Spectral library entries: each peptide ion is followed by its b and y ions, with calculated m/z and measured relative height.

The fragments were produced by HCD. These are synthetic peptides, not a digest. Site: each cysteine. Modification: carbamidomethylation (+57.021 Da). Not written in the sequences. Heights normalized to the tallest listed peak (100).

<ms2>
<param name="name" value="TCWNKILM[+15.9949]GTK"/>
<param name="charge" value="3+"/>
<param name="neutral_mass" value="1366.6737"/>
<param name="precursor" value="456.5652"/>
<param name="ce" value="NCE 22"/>
<mz_values>147.113 226.612 262.086 283.154 305.182 339.696 345.655 402.197 403.744 448.165 452.217 458.739 460.765 532.257 553.805 562.208 565.301 611.291 633.820 678.385 690.303 803.387 806.480 916.471 920.523</mz_values>
<intensity_values>1.4 0.3 26.2 2.1 2.1 2.1 1.3 2.9 2.0 1.3 7.2 1.6 10.2 0.4 100.0 1.4 14.4 0.3 23.1 3.9 3.5 2.2 1.3 0.3 0.6</intensity_values>
<ion>"y1" "y4(2+)" "b2" "y5(2+)" "y3" "y6(2+)" "b5(2+)" "b6(2+)" "y7(2+)" "b3" "y4" "b7(2+)" "y8(2+)" "b8(2+)" "y9(2+)" "b4" "y5" "b10(2+)" "y10(2+)" "y6" "b5" "b6" "y7" "b7" "y8"</ion>
</ms2>

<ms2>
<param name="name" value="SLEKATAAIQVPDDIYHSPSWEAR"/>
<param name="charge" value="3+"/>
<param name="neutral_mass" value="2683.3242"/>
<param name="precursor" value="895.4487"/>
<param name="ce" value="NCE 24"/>
<mz_values>201.123 246.156 330.166 386.714 443.256 458.261 485.230 507.285 529.298 556.819 566.762 623.304 630.346 680.818 701.383 745.363 772.420 786.857 832.395 836.392 885.504 900.421 926.976 956.963 969.454 970.492 992.482 1013.563 1028.000 1078.524 1112.631 1114.043 1132.517 1178.090 1220.095 1242.611 1245.601 1360.628 1572.708</mz_values>
<intensity_values>18.2 23.8 11.8 4.9 11.4 10.0 15.4 8.9 33.2 8.9 12.9 8.7 17.4 13.3 21.8 39.6 27.9 100.0 47.4 25.3 24.1 20.7 10.2 32.6 23.6 25.0 37.7 15.8 24.6 60.7 33.8 37.3 14.0 10.3 8.7 10.5 6.4 5.3 39.1</intensity_values>
<ion>"b2" "y2" "b3" "b8(2+)" "b9(2+)" "b4" "y8(2+)" "b10(2+)" "b5" "b11(2+)" "y9(2+)" "y10(2+)" "b6" "y11(2+)" "b7" "y6" "b8" "y13(2+)" "y7" "y14(2+)" "b9" "y15(2+)" "b17(2+)" "y16(2+)" "y8" "b18(2+)" "y17(2+)" "b10" "y18(2+)" "y19(2+)" "b11" "y20(2+)" "y9" "y21(2+)" "b22(2+)" "y22(2+)" "y10" "y11" "y13"</ion>
</ms2>

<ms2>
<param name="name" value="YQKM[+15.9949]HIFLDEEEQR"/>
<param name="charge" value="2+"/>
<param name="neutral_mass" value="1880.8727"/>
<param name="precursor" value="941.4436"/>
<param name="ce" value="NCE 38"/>
<mz_values>175.119 292.129 303.178 420.224 432.220 561.263 658.318 690.305 805.332 918.416 1065.485 1178.569 1315.628</mz_values>
<intensity_values>29.5 30.2 44.9 8.3 23.9 27.1 8.1 49.5 26.7 28.3 100.0 58.4 47.4</intensity_values>
<ion>"y1" "b2" "y2" "b3" "y3" "y4" "y10(2+)" "y5" "y6" "y7" "y8" "y9" "y10"</ion>
</ms2>

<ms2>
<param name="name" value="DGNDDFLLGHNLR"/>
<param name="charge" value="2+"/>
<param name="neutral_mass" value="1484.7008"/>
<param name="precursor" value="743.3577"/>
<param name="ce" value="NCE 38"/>
<mz_values>173.056 175.119 287.099 288.203 355.209 402.126 402.246 411.751 517.153 539.305 542.799 596.326 664.221 709.410 822.494 969.563 1084.590 1199.617</mz_values>
<intensity_values>10.4 33.0 12.1 9.6 3.2 13.6 16.5 1.7 8.1 22.3 0.8 100.0 3.3 86.9 46.8 26.2 10.0 6.8</intensity_values>
<ion>"b2" "y1" "b3" "y2" "y6(2+)" "b4" "y3" "y7(2+)" "b5" "y4" "y9(2+)" "y5" "b6" "y6" "y7" "y8" "y9" "y10"</ion>
</ms2>

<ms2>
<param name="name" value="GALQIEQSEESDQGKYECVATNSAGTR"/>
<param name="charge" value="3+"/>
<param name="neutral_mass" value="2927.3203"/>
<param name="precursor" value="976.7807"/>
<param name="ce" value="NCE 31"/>
<mz_values>129.066 175.119 242.150 333.188 370.208 404.225 491.257 605.300 706.348 728.846 757.357 777.385 821.386 827.426 876.453 922.416 986.937 1036.484 1051.458 1094.974 1165.527 1223.525 1328.590 1513.706 1641.765</mz_values>
<intensity_values>6.9 31.8 72.9 18.0 12.1 10.1 26.1 32.4 52.4 9.8 19.3 100.0 18.6 9.4 34.6 40.5 25.4 63.4 31.1 10.7 49.4 20.1 64.3 30.2 11.9</intensity_values>
<ion>"b2" "y1" "b3" "y3" "b4" "y4" "y5" "y6" "y7" "y13(2+)" "y14(2+)" "y8" "y15(2+)" "b8" "y9" "y17(2+)" "y18(2+)" "y10" "y19(2+)" "y20(2+)" "y11" "y22(2+)" "y12" "y14" "y15"</ion>
</ms2>

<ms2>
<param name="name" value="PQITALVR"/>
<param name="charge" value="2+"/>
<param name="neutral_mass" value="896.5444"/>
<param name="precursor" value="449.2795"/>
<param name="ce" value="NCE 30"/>
<mz_values>175.119 226.119 274.187 280.182 339.203 387.271 458.309 559.356 624.372 672.440 800.499</mz_values>
<intensity_values>14.2 64.9 2.1 2.1 10.1 4.7 11.5 59.9 4.1 100.0 41.9</intensity_values>
<ion>"y1" "b2" "y2" "y5(2+)" "b3" "y3" "y4" "y5" "b6" "y6" "y7"</ion>
</ms2>

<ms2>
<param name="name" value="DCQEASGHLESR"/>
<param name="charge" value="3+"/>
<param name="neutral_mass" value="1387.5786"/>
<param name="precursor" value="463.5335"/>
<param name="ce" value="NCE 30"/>
<mz_values>175.119 262.151 276.065 321.172 349.683 391.194 393.199 404.123 428.717 493.239 504.278 533.166 557.268 641.337 698.358 785.390 856.427 985.470</mz_values>
<intensity_values>13.1 67.5 53.4 47.7 36.0 51.5 82.3 8.3 100.0 69.8 89.0 3.2 22.5 20.5 32.1 39.0 39.0 6.5</intensity_values>
<ion>"y1" "y2" "b2" "y5(2+)" "y6(2+)" "y3" "y7(2+)" "b3" "y8(2+)" "y9(2+)" "y4" "b4" "y10(2+)" "y5" "y6" "y7" "y8" "y9"</ion>
</ms2>

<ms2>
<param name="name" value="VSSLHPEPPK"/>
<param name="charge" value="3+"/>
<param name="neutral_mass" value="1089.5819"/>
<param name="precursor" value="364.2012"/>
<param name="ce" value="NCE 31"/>
<mz_values>147.113 187.108 244.166 284.160 341.218 352.690 409.232 452.748 470.261 496.264 567.314 704.373 750.378 817.457</mz_values>
<intensity_values>6.0 4.9 21.5 3.4 100.0 17.0 2.0 4.7 3.1 17.4 34.1 7.6 1.4 1.6</intensity_values>
<ion>"y1" "b2" "y2" "y5(2+)" "y3" "y6(2+)" "y7(2+)" "y8(2+)" "y4" "y9(2+)" "y5" "y6" "b7" "y7"</ion>
</ms2>